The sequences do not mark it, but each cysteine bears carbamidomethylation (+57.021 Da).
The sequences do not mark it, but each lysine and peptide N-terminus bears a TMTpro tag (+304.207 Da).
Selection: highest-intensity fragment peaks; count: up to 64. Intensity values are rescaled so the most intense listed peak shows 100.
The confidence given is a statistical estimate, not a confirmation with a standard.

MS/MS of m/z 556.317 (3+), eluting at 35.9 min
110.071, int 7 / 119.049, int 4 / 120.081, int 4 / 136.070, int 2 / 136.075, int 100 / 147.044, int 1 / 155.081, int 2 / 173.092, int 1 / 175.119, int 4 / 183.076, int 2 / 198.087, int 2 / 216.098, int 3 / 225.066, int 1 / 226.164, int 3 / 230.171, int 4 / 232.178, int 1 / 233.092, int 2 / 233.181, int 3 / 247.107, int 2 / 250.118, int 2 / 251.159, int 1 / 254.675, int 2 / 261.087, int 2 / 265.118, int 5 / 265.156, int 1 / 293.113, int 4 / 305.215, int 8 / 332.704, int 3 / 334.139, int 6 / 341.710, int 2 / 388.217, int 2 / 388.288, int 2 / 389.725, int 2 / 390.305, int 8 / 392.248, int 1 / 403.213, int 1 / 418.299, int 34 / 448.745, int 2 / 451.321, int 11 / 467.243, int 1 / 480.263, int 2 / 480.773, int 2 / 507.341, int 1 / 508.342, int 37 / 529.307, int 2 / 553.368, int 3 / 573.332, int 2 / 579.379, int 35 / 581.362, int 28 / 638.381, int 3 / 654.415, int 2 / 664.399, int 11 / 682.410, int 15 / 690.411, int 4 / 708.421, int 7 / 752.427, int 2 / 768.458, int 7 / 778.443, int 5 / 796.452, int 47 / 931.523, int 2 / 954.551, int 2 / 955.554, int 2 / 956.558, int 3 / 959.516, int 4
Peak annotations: 451.321: y1; 226.164: y1++; 508.342: y2; 254.675: y2++; 579.379: y3; 708.421: y4; 418.299: b1; 581.362: b2; 682.410: b3; 796.452: b4; 959.516: b5; 690.411: y4-H2O; 664.399: b3-H2O; 778.443: b4-H2O; 390.305: a1; 553.368: a2; 654.415: a3; 768.458: a4; 931.523: a5; 198.087: int(TN-H2O); 216.098: int(TN); 247.107: int(YT-H2O); 265.118: int(YT); 293.113: int(YE); 136.075: imm. Y; 305.215: cleaved tag
Putative peptide: IYTNYEAGK (high)
Mods: only the fixed ones; Formula: C64[13C]14H121N13[15N]4O22; Theoretical neutral mass: 1665.9223 Da; Matched intensity: 81%; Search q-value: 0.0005; Source protein: Glutathione S-transferase P (GSTP1, P09211); Protein positions: 108-116; Stretches of unproven order: none

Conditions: Material from Homo sapiens was analysed. Experimental condition: material: cells. Proteins were cut into peptides with trypsin. The data were collected using HCD fragmentation.